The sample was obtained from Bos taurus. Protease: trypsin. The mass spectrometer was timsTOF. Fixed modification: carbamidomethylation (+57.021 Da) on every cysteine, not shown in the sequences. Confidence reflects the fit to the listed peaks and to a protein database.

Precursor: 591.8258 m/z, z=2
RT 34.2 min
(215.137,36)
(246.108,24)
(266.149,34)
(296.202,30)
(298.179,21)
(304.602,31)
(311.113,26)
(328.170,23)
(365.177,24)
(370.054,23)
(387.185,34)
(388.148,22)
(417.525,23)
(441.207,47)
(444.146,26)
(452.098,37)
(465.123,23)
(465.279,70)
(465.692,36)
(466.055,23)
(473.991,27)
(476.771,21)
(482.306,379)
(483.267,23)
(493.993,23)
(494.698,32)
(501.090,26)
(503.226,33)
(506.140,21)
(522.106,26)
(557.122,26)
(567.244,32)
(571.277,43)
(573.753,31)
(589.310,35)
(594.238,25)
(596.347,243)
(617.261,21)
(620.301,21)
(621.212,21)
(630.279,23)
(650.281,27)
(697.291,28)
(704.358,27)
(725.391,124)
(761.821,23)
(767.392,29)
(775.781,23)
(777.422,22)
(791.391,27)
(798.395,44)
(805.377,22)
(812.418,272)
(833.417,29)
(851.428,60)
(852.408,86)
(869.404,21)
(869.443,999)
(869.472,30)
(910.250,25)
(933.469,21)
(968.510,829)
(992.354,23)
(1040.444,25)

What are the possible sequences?
1) TLVGSENPPLR, 99%

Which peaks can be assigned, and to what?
{"482.306": "y4", "596.347": "y5", "725.391": "y6", "812.418": "y7", "869.443": "y8", "968.510": "y9", "215.137": "b2", "798.395": "b8", "465.279": "y4-NH3", "851.428": "y8-H2O", "852.408": "y8-NH3"}